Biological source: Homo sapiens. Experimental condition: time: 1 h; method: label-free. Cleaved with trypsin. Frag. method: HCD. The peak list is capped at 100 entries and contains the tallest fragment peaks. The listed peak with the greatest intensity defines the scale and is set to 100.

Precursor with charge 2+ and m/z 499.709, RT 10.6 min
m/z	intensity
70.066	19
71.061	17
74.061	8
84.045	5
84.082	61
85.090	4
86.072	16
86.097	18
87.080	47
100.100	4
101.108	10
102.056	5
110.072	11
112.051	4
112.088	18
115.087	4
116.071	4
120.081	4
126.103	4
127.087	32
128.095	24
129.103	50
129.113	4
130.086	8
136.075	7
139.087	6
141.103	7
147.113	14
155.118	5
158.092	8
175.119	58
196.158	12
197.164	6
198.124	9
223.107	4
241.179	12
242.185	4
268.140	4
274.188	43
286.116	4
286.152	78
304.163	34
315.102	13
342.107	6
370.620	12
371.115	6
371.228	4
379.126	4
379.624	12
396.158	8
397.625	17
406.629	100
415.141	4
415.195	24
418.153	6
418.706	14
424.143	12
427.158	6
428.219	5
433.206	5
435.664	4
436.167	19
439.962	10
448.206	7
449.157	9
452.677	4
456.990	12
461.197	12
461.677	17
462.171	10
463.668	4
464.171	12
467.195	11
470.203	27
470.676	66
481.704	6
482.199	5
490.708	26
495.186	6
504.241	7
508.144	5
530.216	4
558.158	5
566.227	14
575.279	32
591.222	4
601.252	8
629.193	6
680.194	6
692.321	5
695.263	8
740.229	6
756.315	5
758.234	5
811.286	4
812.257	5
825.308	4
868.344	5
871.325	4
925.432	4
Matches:
- KLEAAEER with an iron(III) ion in place of three protons (+52.911 Da); the site is not settled, 0.90
Precursor neutral mass: 997.403 Da
Fragment ions: imm(E-H2O) at 84.045, imm(K-NH3) at 84.082, imm(L/I) at 86.097, a1 at 101.108, imm(E) at 102.056, imm(R-NH3) at 112.088, imm(R) at 129.113, y1-NH3 at 158.092, y1 at 175.119, b2 at 242.185, y2-H2O at 286.152, y2 at 304.163, y6^2+ at 379.126, y3-H2O at 415.195, b3 at 424.143, y3 at 433.206, y7^2+ at 435.664, precursor-H2O^2+ at 490.708, b4 at 495.186, y4 at 504.241, y5 at 575.279, b6 at 695.263